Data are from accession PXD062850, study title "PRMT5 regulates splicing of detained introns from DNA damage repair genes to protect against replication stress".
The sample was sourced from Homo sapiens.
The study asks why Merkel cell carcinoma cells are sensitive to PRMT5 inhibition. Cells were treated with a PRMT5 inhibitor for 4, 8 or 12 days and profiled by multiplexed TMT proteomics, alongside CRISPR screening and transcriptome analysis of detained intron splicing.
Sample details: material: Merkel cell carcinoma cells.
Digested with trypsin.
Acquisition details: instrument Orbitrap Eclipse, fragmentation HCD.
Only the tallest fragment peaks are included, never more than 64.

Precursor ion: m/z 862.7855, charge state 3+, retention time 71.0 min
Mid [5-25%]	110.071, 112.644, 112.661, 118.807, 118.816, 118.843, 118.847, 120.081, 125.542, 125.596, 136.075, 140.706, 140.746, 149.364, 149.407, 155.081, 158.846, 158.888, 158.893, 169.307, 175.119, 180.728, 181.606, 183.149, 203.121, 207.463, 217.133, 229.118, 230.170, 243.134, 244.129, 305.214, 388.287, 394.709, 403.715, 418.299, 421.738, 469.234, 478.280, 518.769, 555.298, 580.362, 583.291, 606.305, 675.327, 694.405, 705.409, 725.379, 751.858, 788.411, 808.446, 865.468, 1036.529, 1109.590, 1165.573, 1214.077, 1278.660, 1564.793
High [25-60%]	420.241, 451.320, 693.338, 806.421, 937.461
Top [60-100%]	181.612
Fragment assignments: 451.320: y1+, 580.362: y2+, 694.405: y3+, 808.446: y4+, 865.468: y5+, 1109.590: y7+, 555.298: y7++, 420.241: b1+, 606.305: b3+, 693.338: b4+, 806.421: b5+, 937.461: b6+, 1036.529: b7+, 1165.573: b8+, 1278.660: b9+, 675.327: b4-H2O+, 788.411: b5-H2O+, 120.081: imm(F), 305.214: whole tag
Top hit: [+304.2071]-N[+0.9840]GESIMVELAAGPFGNNEK[+304.2071] (high)
Modifications: a TMTpro tag on the N-terminus, deamidation on N1 and a TMTpro tag on K19
Matched intensity: 41%
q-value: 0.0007
Source protein: Signal peptide peptidase-like 2A (SPPL2A, Q8TCT8)
Residues: 364-382
Observed mass: 2585.335 Da